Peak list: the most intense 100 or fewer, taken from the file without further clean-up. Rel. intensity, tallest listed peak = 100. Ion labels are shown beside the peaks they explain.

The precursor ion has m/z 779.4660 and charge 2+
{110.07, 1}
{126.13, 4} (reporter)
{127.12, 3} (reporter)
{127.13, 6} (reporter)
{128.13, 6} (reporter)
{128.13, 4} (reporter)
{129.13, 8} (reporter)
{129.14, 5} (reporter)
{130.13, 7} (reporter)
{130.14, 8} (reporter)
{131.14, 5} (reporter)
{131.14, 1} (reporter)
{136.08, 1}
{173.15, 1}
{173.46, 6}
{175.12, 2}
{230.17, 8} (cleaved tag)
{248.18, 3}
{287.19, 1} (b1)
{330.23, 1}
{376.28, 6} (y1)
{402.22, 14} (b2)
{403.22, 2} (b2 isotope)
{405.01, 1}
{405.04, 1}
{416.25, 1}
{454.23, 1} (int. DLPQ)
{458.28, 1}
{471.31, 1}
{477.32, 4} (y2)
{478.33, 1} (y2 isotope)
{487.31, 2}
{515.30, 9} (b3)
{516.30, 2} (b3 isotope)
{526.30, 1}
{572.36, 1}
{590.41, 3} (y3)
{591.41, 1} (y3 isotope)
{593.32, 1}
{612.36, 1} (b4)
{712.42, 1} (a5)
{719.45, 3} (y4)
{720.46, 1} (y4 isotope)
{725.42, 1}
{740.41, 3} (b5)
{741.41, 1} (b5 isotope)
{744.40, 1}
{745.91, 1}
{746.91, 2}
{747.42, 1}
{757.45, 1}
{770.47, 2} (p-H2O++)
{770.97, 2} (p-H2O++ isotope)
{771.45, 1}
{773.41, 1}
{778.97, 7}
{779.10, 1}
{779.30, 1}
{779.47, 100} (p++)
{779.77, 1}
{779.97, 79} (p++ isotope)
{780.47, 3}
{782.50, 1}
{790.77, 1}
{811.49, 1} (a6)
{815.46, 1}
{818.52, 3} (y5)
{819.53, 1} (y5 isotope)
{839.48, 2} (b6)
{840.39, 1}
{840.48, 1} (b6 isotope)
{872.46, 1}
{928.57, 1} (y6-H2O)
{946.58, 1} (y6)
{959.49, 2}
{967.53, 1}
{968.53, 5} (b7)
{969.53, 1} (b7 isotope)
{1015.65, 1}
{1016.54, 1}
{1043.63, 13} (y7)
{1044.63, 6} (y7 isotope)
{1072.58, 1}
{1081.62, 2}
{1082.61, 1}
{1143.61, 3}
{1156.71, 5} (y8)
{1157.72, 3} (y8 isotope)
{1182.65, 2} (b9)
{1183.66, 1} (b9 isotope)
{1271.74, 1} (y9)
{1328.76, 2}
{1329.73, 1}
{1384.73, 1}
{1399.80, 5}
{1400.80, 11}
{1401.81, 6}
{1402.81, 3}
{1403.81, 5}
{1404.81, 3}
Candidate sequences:
* [+229.1629]-GDLPQVEITK[+229.1629], probability 99%
Mods: a TMT 6/10/11-plex tag on the N-terminus and a TMT 6/10/11-plex tag on K10; Chemical formula: C64[13C]8H122N14[15N]2O21; Share of listed intensity explained: 79%; Organism: Homo sapiens; Precursor neutral mass: 1556.917 Da; Order not fixed by the main ion series: none

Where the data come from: The sample is from Homo sapiens. The sample: material: sperm from semen; clinical group: normal. The peptides result from digestion with trypsin. MS/MS on Orbitrap Fusion, fragmentation by HCD.